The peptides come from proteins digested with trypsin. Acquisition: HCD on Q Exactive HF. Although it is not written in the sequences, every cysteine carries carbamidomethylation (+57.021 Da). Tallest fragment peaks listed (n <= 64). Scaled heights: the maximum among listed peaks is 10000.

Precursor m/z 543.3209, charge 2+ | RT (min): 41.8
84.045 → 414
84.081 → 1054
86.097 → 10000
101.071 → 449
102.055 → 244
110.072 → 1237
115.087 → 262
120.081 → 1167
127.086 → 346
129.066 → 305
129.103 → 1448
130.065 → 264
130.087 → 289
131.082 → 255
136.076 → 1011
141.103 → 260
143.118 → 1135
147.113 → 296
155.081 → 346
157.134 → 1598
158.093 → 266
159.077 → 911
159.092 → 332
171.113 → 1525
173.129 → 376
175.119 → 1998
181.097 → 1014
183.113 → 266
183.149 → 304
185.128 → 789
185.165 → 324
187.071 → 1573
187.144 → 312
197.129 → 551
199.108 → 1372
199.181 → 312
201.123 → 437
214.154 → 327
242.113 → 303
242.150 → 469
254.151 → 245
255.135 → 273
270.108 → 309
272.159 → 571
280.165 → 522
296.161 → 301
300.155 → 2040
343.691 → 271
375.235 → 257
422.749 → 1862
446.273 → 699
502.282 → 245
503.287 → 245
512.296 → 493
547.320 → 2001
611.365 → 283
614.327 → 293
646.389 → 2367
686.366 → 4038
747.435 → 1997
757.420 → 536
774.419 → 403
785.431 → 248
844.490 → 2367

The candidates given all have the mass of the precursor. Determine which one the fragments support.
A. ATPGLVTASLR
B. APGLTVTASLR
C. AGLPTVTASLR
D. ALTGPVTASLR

(C)

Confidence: 99%
Peak identities:
  86.10 imm. L/I
  101.07 a2
  129.07 b2
  131.08 internal-AS-28
  143.12 internal-GL-28
  158.09 y1-17
  159.08 internal-AS
  171.11 internal-GL
  173.13 internal-TV-28
  175.12 y1
  181.10 internal-PT-18
  183.11 internal-TV-18
  199.11 internal-PT
  201.12 internal-TV
  214.15 a3
  242.15 b3
  254.15 internal-VTA-18
  272.16 internal-VTA
  375.24 y3
  422.75 y8^2
  446.27 y4
  547.32 y5
  646.39 y6
  747.44 y7
  844.49 y8